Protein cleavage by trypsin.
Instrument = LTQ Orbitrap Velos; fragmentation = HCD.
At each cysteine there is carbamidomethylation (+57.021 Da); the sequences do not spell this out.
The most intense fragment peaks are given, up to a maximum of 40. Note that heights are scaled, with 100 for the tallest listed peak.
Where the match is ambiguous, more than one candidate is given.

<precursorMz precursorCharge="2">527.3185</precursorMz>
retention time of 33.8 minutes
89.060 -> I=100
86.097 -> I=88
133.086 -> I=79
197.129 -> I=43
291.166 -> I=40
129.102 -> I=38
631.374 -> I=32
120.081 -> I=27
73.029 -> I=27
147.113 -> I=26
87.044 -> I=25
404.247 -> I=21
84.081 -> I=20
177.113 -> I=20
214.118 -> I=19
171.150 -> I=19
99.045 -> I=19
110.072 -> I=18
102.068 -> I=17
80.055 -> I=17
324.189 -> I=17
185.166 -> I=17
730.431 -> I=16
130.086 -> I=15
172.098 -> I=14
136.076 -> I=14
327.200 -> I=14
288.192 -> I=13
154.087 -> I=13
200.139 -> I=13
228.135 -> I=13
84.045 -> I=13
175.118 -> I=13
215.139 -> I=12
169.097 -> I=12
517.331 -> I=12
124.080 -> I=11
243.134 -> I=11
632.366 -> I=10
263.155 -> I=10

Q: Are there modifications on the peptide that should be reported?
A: Yes, the peptide is modified: cyclisation to pyroglutamate on the N-terminus.

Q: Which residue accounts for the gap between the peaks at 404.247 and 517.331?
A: The residue mass of leucine or isoleucine (L/I) is 113.084, which matches the gap of 113.084.

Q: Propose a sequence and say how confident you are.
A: (-17.03)-QIVVNLLGSK (99%)

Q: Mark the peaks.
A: 147.113 y1 +K | 291.166 y3 +GS | 404.247 y4 +L | 517.331 y5 +L | 631.374 y6 +N | 730.431 y7 +V | 324.189 b3 +(-17.03)-QIV | 129.102 y1-18 | 130.086 y1-17 | 632.366 b6-18 | 84.045 a1 | 197.129 a2 | 327.200 int(VNL) | 84.081 immonium K-17 | 86.097 immonium L/I

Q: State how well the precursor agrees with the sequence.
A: The deviation from the calculated m/z of 527.3188 is -0.5 ppm.

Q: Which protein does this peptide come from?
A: Synaptojanin-1 (Synj1, Q8CHC4), residues 296 to 305.